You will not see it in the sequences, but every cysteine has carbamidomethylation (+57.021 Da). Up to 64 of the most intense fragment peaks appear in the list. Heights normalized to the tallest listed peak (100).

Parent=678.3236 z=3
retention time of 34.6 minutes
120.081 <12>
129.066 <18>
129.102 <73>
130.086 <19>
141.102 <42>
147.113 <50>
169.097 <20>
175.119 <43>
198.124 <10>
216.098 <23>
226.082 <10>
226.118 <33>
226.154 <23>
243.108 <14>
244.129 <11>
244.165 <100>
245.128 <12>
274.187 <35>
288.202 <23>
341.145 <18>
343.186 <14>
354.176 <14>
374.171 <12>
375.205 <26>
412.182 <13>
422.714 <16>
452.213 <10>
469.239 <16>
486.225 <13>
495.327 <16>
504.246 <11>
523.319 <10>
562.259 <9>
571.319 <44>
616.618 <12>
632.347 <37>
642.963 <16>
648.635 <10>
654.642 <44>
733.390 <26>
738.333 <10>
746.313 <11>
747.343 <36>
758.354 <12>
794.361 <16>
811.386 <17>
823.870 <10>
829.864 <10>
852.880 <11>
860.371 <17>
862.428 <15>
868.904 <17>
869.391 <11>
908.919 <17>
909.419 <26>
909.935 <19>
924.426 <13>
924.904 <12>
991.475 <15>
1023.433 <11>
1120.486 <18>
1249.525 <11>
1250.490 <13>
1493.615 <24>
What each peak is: 244.165 is y2+, 129.102 is y1-H2O+, 147.113 is y1+, 654.642 is y16+++, 141.102 is a2+, 632.347 is y5+, 747.343 is y12++, 375.205 is y3+, 733.390 is y6+, 226.154 is y2-H2O+, 169.097 is b2+, 130.086 is y1-NH3+, 341.145 is int PQD, 811.386 is y13++, 868.904 is y14++, 422.714 is y7-H2O++, 469.239 is int PQDK, 991.475 is y8+, 862.428 is y7+, 924.426 is y15-NH3++, 412.182 is b4+, 120.081 is immonium F, 374.171 is int PFE, 504.246 is y4+, 738.333 is y12-H2O++
Putative peptide: APQDKPFEEEETKEMPK
Estimated probability: 0.99
Molecular formula: C88H137N21O32S | Precursor error: +1.5 ppm | Bonds covered: 13 of 16 | Protein: Zinc finger and BTB domain-containing protein 38 (ZBTB38, Q8NAP3) | Protein positions: 965-981 | Protein's organism: Homo sapiens | Precursor neutral mass: 2031.949 Da

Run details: Source organism: Homo sapiens. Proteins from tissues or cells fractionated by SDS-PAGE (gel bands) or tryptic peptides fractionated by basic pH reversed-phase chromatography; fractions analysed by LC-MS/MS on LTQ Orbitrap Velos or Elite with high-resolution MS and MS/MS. The sample: clinical group: histologically normal; time: adult; material: CD8+ T cells; extract: basic reversed-phase peptide fractionation; method: basic reversed-phase fractionation, LTQ Orbitrap Elite; fraction: 13. The proteins had been digested by trypsin. Acquired with HCD fragmentation.